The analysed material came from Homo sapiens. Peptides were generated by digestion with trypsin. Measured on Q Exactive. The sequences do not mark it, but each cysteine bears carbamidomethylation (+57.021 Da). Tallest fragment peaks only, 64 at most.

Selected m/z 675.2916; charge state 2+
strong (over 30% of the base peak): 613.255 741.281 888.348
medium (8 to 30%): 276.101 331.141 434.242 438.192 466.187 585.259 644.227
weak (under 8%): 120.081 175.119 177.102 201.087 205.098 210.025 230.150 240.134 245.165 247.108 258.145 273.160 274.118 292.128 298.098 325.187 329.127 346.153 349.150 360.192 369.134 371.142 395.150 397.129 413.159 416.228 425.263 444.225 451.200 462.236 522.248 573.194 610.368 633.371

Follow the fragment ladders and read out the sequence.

The precursor's neutral mass is 1348.569 Da, given m/z 675.2916 and charge 2+.

y series, C-terminal end first, starting from the mass of water plus a proton (19.018):
y2 276.101: +257.083 = a gap, perhaps C(+57.02) + P, or E + Q
y3 413.159: +137.058 = H
y4 573.194: +160.035 = C(+57.02)
y5 644.227: +71.033 = A
y6 741.281: +97.054 = P
y7 888.348: +147.067 = F
Remainder from the last y ion to MH+: 461.23 = a stretch of undetermined residues

The b series is read from the N-terminus and starts from a proton (1.007):
b2 205.098: +204.091 = a gap, perhaps F + G
b3 292.128: +87.030 = S
b4 349.150: +57.022 = G
b5 462.236: +113.086 = L/I

Partial sequence: [gap 204.091]SGLFPACH[gap 257.083]. L = Leu or Ile.

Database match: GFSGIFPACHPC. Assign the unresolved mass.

GF weighs 204.090, for the gap of 204.091.
PC[Carbamidomethyl] weighs 257.083, for the gap of 257.083.
The whole peptide comes to 1348.569 Da, against 1348.569 measured.

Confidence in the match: very strong, 99%
Annotation: 120.081 (F immonium) | 177.102 (a2) | 205.098 (b2) | 240.134 (int. SGI-H2O) | 258.145 (int. SGI) | 274.118 (b3-H2O) | 276.101 (y2) | 292.128 (b3) | 298.098 (int. CH) | 329.127 (int. PAC) | 331.141 (b4-H2O) | 349.150 (b4) | 369.134 (int. ACH) | 371.142 (y6^2+) | 395.150 (y3-H2O) | 413.159 (y3) | 434.242 (a5) | 444.225 (b5-H2O) | 462.236 (b5) | 466.187 (int. PACH) | 573.194 (y4) | 644.227 (y5) | 741.281 (y6) | 888.348 (y7)